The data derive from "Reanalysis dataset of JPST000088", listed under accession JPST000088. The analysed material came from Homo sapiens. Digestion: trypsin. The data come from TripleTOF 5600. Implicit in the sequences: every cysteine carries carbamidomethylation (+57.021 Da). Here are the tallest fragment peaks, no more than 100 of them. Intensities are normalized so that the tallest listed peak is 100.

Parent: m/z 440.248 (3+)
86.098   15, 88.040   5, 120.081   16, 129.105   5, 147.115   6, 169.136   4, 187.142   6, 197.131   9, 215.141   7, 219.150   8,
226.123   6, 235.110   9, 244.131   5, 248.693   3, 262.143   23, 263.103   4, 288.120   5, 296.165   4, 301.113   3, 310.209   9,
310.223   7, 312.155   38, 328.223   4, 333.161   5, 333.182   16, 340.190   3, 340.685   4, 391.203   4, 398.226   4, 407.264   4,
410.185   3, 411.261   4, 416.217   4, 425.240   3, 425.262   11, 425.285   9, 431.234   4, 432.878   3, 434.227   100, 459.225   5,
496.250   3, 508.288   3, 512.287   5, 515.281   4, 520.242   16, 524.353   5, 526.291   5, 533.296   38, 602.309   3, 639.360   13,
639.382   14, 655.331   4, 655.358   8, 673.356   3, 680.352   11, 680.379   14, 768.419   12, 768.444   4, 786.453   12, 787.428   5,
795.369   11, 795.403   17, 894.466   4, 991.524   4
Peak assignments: [(147.12, "y_1 +K"), (262.14, "y_2 +D"), (333.18, "y_3 +A"), (434.23, "y_4 +T"), (533.30, "y_5 +V"), (680.35, "y_6 +F"), (340.69, "y_6^2"), (795.40, "y_7 +D"), (894.47, "y_8 +V"), (991.52, "y_9 +P"), (496.25, "y_9^2"), (215.14, "b_2 +IT"), (328.22, "b_3 +L"), (425.29, "b_4 +P"), (524.35, "b_5 +V"), (639.38, "b_6 +D"), (786.45, "b_7 +F"), (129.11, "y_1-H2O"), (244.13, "y_2-H2O"), (416.22, "y_4-H2O"), (515.28, "y_5-H2O"), (197.13, "b_2-H2O"), (310.21, "b_3-H2O"), (407.26, "b_4-H2O"), (768.42, "b_7-H2O"), (187.14, "a_2"), (235.11, "internal DF-CO"), (263.10, "internal DF"), (288.12, "internal TAD"), (459.23, "internal PVDF"), (86.10, "immonium L/I"), (88.04, "immonium D"), (120.08, "immonium F")]
Ranking:
1. ITLPVDFVTADK	99%
Modifications: none
Monoisotopic mass: 1317.7180 Da
Backbone bonds with an ion: 10 of 11
Protein: Phosphoglycerate kinase 1 (PGK1, P00558)
Position in protein: 280-291
Precursor neutral mass: 1317.722 Da